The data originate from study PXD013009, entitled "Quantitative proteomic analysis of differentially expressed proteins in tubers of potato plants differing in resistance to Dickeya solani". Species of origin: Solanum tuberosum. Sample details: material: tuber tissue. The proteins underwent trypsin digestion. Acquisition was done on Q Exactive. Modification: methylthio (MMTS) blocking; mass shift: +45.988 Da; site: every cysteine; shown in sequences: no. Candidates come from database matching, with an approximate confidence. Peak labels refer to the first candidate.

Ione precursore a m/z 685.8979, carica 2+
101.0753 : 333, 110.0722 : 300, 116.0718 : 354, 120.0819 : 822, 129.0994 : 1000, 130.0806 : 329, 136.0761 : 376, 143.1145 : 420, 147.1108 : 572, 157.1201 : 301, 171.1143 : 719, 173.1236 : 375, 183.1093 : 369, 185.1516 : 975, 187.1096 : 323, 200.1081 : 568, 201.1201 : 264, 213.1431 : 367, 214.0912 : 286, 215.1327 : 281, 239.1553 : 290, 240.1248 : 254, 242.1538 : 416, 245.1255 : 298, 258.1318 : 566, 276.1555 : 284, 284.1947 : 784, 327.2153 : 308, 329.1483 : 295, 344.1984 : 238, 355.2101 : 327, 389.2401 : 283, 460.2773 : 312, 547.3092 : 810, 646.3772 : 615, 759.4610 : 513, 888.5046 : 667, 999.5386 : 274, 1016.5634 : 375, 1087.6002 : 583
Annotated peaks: {"147.11": "y1 +K", "276.16": "y2 +E", "389.24": "y3 +L", "460.28": "y4 +A", "547.31": "y5 +S", "646.38": "y6 +V", "759.46": "y7 +I", "888.50": "y8 +E", "1016.56": "y9 +Q", "1087.60": "y10 +A", "171.11": "b2 +LG", "284.19": "b3 +I", "999.54": "y9-NH3", "329.15": "internal AQE"}
Proposed peptides:
#1 LGIAQEIVSALEK | 99%
Modifications: none | Elemental formula: C61H107N15O20 | Matched intensity: 40% | Backbone bonds with an ion: 11 of 12 | Neutral mass: 1369.781 Da